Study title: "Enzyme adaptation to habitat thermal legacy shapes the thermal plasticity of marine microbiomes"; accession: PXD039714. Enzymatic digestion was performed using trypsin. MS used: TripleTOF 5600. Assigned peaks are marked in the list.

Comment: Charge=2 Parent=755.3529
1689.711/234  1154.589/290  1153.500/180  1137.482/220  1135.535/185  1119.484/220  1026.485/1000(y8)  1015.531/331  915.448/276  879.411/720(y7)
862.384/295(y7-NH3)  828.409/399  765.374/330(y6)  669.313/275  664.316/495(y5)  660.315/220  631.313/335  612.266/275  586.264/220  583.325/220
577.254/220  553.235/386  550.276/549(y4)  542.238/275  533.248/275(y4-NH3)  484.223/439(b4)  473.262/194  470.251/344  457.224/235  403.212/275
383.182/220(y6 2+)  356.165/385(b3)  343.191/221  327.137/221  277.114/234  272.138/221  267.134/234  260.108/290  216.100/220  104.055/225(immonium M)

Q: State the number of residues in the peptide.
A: Peptide length = 12 residues.

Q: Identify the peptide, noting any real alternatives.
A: [-17.0265]-QIMQFNTNPMFR
Confidence: 99%

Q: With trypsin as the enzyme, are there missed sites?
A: None.

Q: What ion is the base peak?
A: m/z 1026.485 is y8: the last 8 residues (FNTNPMFR), charge 1+.

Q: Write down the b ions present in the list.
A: b3 and b4.